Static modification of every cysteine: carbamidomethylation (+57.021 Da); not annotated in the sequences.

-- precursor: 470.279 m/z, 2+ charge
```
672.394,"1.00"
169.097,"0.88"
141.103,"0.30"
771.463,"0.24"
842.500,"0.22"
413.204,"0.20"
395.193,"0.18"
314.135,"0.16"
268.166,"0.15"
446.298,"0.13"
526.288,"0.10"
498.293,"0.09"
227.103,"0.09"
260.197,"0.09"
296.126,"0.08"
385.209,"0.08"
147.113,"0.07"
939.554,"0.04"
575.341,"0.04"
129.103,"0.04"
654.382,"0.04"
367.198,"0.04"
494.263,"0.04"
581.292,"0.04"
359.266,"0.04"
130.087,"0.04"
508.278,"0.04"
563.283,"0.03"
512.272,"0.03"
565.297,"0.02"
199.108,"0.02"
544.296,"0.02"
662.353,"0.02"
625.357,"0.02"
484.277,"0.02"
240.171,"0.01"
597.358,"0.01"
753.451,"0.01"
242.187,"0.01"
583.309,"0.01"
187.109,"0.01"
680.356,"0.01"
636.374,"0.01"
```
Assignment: PAVPESVLK (99%)
Calculated mass: 938.5437 Da | Matched intensity: 88% | Backbone bonds with an ion: 8 of 8 | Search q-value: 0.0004
Interpreted peaks:
ion	m/z
y6	672.394
b2	169.097
a2	141.103
y7	771.463
y8	842.500
VPES internal	413.204
PES internal	314.135
b3	268.166
y4	446.298
PESVL internal	526.288
PE internal	227.103
y2	260.197
PES-H2O internal	296.126
y1	147.113
precursor	939.554
y5	575.341
y1-H2O	129.103
y6-H2O	654.382
b5	494.263
b6	581.292
y3	359.266
y1-NH3	130.087
b6-H2O	563.283
PE-CO internal	199.108
b7-H2O	662.353
a3	240.171
y7-H2O	753.451
y2-H2O	242.187
SV internal	187.109
b7	680.356

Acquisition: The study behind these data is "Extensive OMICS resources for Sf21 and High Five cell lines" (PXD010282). The study's record names Spodoptera frugiperda and Trichoplusia ni. Sample details: strain: High Five; material: cells; extract: tryptic peptides, high pH reversed-phase prefractionated; method: MaxQuant Andromeda peak list, HCD FTMS. Proteins were cut into peptides with trypsin. The peak lists were processed by MaxQuant, which moves fragments of known charge to their 1+ m/z.